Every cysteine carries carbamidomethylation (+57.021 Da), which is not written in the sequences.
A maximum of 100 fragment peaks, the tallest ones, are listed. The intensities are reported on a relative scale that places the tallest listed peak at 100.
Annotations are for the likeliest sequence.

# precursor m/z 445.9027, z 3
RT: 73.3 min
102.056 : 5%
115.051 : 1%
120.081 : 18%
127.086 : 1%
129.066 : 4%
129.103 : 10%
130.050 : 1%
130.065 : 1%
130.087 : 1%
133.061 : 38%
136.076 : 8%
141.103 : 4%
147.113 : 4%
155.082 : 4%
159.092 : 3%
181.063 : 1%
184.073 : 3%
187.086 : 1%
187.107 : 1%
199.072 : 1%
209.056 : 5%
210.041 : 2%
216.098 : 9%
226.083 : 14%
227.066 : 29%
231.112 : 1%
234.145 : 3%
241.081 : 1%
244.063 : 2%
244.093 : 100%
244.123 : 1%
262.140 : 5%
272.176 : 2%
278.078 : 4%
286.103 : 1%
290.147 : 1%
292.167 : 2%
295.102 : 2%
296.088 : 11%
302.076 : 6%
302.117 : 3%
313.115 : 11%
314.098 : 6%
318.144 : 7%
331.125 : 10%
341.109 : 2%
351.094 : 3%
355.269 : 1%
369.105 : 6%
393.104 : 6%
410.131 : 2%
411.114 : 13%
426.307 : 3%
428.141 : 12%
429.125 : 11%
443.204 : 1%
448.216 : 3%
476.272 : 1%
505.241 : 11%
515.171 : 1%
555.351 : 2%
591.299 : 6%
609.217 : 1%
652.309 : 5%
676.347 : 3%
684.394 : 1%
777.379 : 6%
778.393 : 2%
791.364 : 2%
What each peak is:
y1 147.113
y2 262.140
y3 448.216
y4 505.241
y5 652.309
b3 355.269
b4 426.307
b5 555.351
b6 684.394
y1-H2O 129.103
y1-NH3 130.087
y3-NH3++ 216.098
y4-H2O++ 244.123
y5-NH3++ 318.144
E immonium 102.056
F immonium 120.081
W immonium 159.092
Peptide call: KILAEEFGWDK
Estimated probability: 0.98
PTMs: none
Formula: C63H94N14O18
Calculated monoisotopic mass: 1334.6871 Da
Precursor error: -0.6 ppm
Explained intensity: 19%
Backbone bonds with an ion: 8 of 10
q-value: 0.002
Observed mass: 1334.686 Da
Order not fixed by the main ion series: K1-L3

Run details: The sample under study is from Arabidopsis thaliana. The sample: strain: Columbia-0; genotype: wild type. The digestion used trypsin. How were the spectra acquired? On Q Exactive HF, using HCD.